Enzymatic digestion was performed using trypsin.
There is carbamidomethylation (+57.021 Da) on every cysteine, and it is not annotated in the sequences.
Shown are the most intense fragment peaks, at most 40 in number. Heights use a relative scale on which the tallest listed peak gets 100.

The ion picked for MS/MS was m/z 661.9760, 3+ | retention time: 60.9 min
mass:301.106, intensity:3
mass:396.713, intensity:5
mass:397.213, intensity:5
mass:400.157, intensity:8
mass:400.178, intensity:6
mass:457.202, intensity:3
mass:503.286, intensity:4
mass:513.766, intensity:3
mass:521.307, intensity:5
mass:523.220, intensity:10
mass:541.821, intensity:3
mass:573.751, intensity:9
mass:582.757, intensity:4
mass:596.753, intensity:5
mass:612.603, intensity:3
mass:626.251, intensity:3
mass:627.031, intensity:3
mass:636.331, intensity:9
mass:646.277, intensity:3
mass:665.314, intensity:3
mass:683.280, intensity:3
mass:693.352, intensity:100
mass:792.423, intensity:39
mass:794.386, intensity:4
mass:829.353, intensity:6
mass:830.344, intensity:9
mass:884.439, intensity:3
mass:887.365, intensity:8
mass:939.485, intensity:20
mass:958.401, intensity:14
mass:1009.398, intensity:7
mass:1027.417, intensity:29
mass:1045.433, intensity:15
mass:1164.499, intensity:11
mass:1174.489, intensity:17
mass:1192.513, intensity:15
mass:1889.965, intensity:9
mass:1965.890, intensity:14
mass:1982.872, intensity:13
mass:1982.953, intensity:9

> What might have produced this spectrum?
FDHPEGFGASFVGDQVFK (99%)

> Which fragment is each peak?
396.713 -> y7²⁺, 400.157 -> b3, 400.178 -> int. VGDQ, 513.766 -> y9²⁺, 521.307 -> y4, 523.220 -> b10²⁺, 596.753 -> b11²⁺, 626.251 -> b5, 636.331 -> y5, 683.280 -> b6, 693.352 -> y6, 792.423 -> y7, 830.344 -> b7, 887.365 -> b8, 939.485 -> y8, 958.401 -> b9, 1027.417 -> b10-H2O, 1045.433 -> b10, 1164.499 -> a11, 1174.489 -> b11-H2O, 1192.513 -> b11

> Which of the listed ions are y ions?
y4, y5, y6, y7, y8 and y9.

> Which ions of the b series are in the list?
b3, b5, b6, b7, b8, b9, b10 and b11.

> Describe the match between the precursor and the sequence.
Calc. m/z 661.9794, error -5.1 ppm.

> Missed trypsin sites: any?
None.